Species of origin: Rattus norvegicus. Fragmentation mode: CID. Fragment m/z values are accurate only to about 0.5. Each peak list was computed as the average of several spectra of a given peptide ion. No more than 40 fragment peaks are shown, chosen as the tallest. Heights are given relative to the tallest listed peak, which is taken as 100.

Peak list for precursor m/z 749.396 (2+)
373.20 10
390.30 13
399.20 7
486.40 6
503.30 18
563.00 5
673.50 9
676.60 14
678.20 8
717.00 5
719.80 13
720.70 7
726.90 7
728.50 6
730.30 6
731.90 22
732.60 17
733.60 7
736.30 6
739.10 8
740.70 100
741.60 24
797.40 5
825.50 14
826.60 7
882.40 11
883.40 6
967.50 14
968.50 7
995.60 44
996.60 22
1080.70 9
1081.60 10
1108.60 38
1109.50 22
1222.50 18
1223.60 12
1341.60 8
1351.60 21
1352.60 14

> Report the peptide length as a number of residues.
It contains 12 residues.

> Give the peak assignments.
390.30 y3 +NEK, 503.30 y4 +L, 673.50 y6 +GI, 967.50 y8 +FF, 1081.60 y9 +N, 1341.60 y11 +PY, 678.20 b5, 825.50 b6 +F, 882.40 b7 +G, 995.60 b8 +I, 1108.60 b9 +L, 1222.50 b10 +N, 1351.60 b11 +E, 676.60 b11^2, 373.20 y3-NH3, 486.40 y4-NH3, 399.20 b3-H2O, 797.40 a6, 1080.70 a9, 740.70 precursor-H2O^2, 826.60 b6 iso1, 883.40 b7 iso1, 968.50 y8 iso1, 996.60 b8 iso1, 1109.50 b9 iso1, 1223.60 b10 iso1, 1352.60 b11 iso1

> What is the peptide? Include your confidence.
RPYNFFGILNEK (confidence 99%)

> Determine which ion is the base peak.
m/z 740.70 is labelled precursor-H2O^2, which refers to the whole peptide after loss of water.

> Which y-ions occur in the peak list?
y3, y4, y6, y8, y9 and y11.